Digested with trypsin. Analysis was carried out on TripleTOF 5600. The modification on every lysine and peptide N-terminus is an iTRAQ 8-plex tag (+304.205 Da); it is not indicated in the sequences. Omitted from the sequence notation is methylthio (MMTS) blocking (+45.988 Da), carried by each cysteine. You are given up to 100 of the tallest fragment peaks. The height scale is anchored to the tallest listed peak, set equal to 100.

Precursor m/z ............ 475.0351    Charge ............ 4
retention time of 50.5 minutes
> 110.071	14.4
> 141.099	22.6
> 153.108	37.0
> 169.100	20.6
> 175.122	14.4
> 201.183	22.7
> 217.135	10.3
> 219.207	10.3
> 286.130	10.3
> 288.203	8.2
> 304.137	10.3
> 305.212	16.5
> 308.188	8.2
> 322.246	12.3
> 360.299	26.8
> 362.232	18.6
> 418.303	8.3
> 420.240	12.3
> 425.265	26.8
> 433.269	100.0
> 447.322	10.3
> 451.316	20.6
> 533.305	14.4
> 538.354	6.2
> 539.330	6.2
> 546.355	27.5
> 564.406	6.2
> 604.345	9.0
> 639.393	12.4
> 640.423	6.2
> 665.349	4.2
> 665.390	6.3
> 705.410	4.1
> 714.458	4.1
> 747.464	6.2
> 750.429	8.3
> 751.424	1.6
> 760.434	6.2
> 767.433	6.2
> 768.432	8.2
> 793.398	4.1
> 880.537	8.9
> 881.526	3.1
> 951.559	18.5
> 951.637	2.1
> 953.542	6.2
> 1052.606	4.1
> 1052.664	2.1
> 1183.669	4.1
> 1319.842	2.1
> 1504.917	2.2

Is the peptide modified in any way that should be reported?
No.

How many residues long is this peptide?
14 residues.

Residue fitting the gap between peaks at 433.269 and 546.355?
Taking the difference yields 113.086, in agreement with leucine or isoleucine (L/I), residue mass 113.084.

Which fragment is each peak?
y1 +R at 175.122 | y2 +L at 288.203 | y3 +H at 425.265 | y4 +L at 538.354 | y5 +T at 639.393 | y7 +LQ at 880.537 | y8 +A at 951.559 | y9 +T at 1052.606 | y10 +M at 1183.669 | b1 +Q at 433.269 | b2 +L at 546.355 | b4 +PA at 714.458 | y6-17 at 750.429 | imm. H at 110.071 | intact tag at 305.212

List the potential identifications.
1) QLPAMTALQTLHLR (very likely, 90%)

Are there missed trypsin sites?
No missed cleavages.

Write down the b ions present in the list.
b1, b2 and b4.

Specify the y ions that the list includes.
y1, y2, y3, y4, y5, y7, y8, y9 and y10.

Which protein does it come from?
Protein flightless-1 homolog (FLII, Q13045), residues 193 to 206.